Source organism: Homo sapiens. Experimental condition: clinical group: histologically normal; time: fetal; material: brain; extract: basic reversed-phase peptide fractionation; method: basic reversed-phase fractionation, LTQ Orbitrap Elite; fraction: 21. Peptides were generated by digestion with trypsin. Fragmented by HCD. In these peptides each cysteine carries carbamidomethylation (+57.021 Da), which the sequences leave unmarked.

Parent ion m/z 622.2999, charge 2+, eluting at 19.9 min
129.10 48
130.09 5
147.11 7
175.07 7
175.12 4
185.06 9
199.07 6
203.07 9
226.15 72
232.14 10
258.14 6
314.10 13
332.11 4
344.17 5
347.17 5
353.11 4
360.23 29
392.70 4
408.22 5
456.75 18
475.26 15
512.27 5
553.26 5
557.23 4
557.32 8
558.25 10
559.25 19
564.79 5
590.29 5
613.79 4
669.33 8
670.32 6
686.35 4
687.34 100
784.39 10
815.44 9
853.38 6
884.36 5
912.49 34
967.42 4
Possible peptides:
1. DSEPKPDDGRK 99%
PTMs: none
Mass error: +1.0 ppm
Share of listed intensity explained: 81%
Cleavages seen: 9 of 10
Protein: Kinase D-interacting substrate of 220 kDa (KIDINS220, Q9ULH0)
Residues: 1438-1448
Labelled peaks: 129.10: y1-H2O, 130.09: y1-NH3, 147.11: y1, 175.07: a2, 185.06: b2-H2O, 203.07: b2, 226.15: int. PK, 314.10: b3-H2O, 332.11: b3, 344.17: y6++, 360.23: y3, 408.22: y7++, 456.75: y8++, 475.26: y4, 512.27: y9-H2O++, 553.26: int. PKPDD, 564.79: y10++, 590.29: y5, 613.79: prec-NH3++, 669.33: y6-H2O, 670.32: y6-NH3, 687.34: y6, 815.44: y7, 884.36: b8, 912.49: y8